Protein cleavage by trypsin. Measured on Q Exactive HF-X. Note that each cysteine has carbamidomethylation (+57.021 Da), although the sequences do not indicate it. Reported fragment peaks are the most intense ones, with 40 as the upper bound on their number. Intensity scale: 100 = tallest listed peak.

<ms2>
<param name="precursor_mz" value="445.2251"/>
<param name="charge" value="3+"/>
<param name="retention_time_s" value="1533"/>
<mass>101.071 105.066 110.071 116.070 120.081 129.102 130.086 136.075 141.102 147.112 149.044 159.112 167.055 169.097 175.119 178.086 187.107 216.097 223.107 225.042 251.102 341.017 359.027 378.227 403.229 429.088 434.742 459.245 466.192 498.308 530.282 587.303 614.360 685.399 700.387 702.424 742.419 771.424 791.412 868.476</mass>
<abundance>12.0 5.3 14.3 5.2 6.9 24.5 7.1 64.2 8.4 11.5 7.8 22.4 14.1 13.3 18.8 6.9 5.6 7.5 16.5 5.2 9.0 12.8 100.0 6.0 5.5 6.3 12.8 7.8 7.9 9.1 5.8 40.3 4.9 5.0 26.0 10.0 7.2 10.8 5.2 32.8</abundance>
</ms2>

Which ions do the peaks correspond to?
175.119	y1 +R
459.245	y3 +FH
530.282	y4 +A
587.303	y5 +G
700.387	y6 +L
771.424	y7 +A
868.476	y8 +P
434.742	y8++
251.102	b2 +YS
466.192	b4 +SQ
223.107	a2
141.102	internal PA-CO
169.097	internal PA
216.097	internal SQ
101.071	imm. Q
110.071	imm. H
120.081	imm. F
136.075	imm. Y

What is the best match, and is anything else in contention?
{"YSSQPALGAFHR": "confident, 99%"}

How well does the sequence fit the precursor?
That is an error of -3.0 ppm, since the calculated m/z is 445.2264.

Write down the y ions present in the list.
y1, y3, y4, y5, y6, y7 and y8.

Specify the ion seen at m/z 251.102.
Ion b2 is the peak at m/z 251.102: the first 2 residues (YS), charge 1+.

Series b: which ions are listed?
b2 and b4.